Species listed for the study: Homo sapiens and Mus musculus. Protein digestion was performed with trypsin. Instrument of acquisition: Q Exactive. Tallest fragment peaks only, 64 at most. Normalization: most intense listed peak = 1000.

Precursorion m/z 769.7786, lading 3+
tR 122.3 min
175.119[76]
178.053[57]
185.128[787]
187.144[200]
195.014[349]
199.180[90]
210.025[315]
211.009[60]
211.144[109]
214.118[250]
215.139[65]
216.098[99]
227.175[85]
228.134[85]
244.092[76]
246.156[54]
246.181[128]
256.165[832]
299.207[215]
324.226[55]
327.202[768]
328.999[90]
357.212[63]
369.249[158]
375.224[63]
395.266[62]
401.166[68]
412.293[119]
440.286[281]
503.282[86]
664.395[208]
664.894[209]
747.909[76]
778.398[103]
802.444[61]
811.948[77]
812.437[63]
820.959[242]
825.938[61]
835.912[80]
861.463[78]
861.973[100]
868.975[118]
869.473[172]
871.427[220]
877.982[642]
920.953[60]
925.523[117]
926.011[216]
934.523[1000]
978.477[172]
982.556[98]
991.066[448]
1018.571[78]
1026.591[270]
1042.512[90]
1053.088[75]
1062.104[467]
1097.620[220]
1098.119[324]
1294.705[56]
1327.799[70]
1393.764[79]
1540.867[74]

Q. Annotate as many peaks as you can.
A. 246.181 is y(2), 375.224 is y(3), 503.282 is y(4), 802.444 is y(6), 664.395 is y(10)(2+), 820.959 is y(13)(2+), 877.982 is y(14)(2+), 934.523 is y(15)(2+), 991.066 is y(16)(2+), 1026.591 is y(17)(2+), 1062.104 is y(18)(2+), 1097.620 is y(19)(2+), 185.128 is b(2), 256.165 is b(3), 327.202 is b(4), 440.286 is b(5), 357.212 is y(3)-H2O, 811.948 is y(13)-H2O(2+), 868.975 is y(14)-H2O(2+), 869.473 is y(14)-NH3(2+), 925.523 is y(15)-H2O(2+), 926.011 is y(15)-NH3(2+), 982.556 is y(16)-NH3(2+), 1053.088 is y(18)-H2O(2+), 299.207 is a(4), 412.293 is a(5), 199.180 is int IL-CO, 214.118 is int AAA, 216.098 is int NT, 227.175 is int IL, 228.134 is int LN, 369.249 is int AAIL, 664.894 is y(10)(2+) isotope, 1098.119 is y(19)(2+) isotope

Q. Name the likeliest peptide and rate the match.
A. IAAAILNTPDLRKQWLQEVK
ID confidence: 99%
Not ruled out: none close

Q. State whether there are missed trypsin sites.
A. 2 skipped, after R12 and K13.

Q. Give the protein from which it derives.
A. Aspartate aminotransferase, mitochondrial (GOT2, P00505, Homo sapiens), residues 326 to 345.